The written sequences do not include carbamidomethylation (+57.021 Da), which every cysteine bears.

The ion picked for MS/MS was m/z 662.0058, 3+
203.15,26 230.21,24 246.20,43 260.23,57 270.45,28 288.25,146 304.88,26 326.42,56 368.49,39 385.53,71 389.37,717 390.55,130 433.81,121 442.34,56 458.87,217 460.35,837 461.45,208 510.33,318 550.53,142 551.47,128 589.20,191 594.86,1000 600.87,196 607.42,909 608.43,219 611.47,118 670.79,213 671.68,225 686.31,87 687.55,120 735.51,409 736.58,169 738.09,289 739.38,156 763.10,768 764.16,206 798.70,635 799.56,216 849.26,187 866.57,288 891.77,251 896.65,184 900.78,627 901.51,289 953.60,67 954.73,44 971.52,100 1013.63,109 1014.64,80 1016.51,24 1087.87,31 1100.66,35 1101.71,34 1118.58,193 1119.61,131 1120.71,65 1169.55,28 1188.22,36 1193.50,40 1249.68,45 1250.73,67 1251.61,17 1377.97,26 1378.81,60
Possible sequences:
  LAPEVTQMTFMQFASLR(+14.02) 0.80
  another sequence or form 0.20
Marked peaks:
| m/z | ion |
|---|---|
| 607.42 | y5 |
| 460.35 | y4 |
| 763.10 | b13++ |
| 389.37 | y3 |
| 798.70 | b14++ |
| 900.78 | y15++ |
| 735.51 | y6 |
| 510.33 | b5 |
| 738.09 | y12++ |
| 866.57 | y7 |
| 608.43 | y5 M+1 |
| 461.45 | y4 M+1 |
| 1118.58 | b10 |
| 736.58 | y6 M+1 |
| 739.38 | b7 |
| 1119.61 | b10 M+1 |
| 390.55 | y3 M+1 |
| 433.81 | y7++ |
| 687.55 | y11++ |
| 611.47 | b6 |
| 1013.63 | y8 |
| 971.52 | b9 |
| 1014.64 | y8 M+1 |
| 953.60 | b9-H2O |
| 442.34 | y4-H2O |
| 1249.68 | b11 |
| 954.73 | b9-H2O M+1 |
| 368.49 | y6++ |
| 1100.66 | b10-H2O |

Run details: Digestion enzyme: trypsin. Mass spectrometer used: LTQ Orbitrap Velos. Low-resolution MS/MS; allow 0.5 m/z on fragment masses.